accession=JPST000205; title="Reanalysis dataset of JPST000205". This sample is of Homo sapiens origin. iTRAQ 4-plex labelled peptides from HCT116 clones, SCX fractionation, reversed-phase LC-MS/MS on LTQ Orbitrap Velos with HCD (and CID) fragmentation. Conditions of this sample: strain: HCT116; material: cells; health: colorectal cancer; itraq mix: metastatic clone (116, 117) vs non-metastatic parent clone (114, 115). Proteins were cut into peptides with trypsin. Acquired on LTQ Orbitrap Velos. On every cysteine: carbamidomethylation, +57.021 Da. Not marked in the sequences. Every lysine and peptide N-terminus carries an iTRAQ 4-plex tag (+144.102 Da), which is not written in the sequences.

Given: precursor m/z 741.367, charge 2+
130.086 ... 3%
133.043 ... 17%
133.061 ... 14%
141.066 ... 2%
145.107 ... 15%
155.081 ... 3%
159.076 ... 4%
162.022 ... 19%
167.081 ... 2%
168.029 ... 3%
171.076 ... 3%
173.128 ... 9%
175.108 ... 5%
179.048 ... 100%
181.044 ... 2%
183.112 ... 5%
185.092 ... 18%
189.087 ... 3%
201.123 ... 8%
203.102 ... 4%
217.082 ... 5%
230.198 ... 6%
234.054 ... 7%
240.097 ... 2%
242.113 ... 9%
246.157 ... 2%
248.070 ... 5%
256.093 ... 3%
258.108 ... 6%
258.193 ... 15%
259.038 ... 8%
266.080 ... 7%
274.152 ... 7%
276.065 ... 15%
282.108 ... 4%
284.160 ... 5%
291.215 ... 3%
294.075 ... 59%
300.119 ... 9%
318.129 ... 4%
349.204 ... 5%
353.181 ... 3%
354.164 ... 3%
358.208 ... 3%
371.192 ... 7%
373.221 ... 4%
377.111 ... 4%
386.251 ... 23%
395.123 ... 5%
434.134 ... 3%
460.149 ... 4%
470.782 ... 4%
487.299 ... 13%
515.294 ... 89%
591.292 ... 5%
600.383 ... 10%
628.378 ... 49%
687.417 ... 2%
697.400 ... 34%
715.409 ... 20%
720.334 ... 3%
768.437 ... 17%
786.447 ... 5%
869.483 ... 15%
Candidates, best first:
#1 IQELSATVTTDC	99%
Modified residues: only the fixed ones | Calculated monoisotopic mass: 1480.7201 Da | Backbone bonds with an ion: 9 of 11 | Protein match: Thyroid receptor-interacting protein 6 (TRIP6, Q15654) | Residues: 465-476 | Organism: Homo sapiens | Observed mass: 1480.719 Da
Fragment ions: imm(C(cam)) = 133.043, int(SA-H2O) = 141.066, whole tag = 145.107, int(SA) = 159.076, int(LS-CO) = 173.128, int(TT-CO) = 175.108, y1 = 179.048, int(LS-H2O) = 183.112, int(TT-H2O) = 185.092, int(TD-CO) = 189.087, int(LS) = 201.123, int(TT) = 203.102, int(TD) = 217.082, a1 = 230.198, int(QE-H2O) = 240.097, int(QE) = 258.108, b1 = 258.193, y2-H2O = 276.065, y2 = 294.075, int(TTD-H2O) = 300.119, int(TTD) = 318.129, int(QEL-H2O) = 353.181, int(QEL) = 371.192, y3-H2O = 377.111, b2 = 386.251, y3 = 395.123, a3 = 487.299, b3 = 515.294, a4 = 600.383, b4 = 628.378, a5 = 687.417, b5-H2O = 697.400, b5 = 715.409, b6-H2O = 768.437, b6 = 786.447, b7-H2O = 869.483